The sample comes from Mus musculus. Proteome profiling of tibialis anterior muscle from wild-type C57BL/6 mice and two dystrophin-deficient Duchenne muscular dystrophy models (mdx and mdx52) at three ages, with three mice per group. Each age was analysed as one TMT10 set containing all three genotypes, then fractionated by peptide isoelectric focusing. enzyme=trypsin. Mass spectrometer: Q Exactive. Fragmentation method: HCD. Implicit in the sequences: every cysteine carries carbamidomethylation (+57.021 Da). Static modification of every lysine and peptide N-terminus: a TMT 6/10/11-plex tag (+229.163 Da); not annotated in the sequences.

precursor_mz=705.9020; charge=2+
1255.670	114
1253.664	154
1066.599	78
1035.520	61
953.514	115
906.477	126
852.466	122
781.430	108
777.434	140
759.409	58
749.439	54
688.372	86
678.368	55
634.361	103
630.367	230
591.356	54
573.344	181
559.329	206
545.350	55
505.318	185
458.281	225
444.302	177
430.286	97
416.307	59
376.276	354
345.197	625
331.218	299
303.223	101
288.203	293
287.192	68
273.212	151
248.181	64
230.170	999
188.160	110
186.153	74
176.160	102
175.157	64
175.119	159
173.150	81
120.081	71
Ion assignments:
ion	m/z
y1	376.28
y2	505.32
y3	634.36
y4	781.43
y5	852.47
y6	953.51
y7	1066.60
b1	345.20
b2	458.28
b3	559.33
b4	630.37
b5	777.43
b6	906.48
b7	1035.52
a2	430.29
a5	749.44
immonium F	120.08
tag ion	230.17
Possible peptides:
- DLTAFEEK	99%
PTMs: only the fixed ones
Theoretical neutral mass: 1409.7808 Da
Precursor error: +6.1 ppm
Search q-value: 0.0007
Source protein: Guanine nucleotide exchange factor DBS (Mcf2l, Q64096)
Residues: 393-400
Measured neutral mass: 1409.789 Da
Residues whose order the peaks leave open: none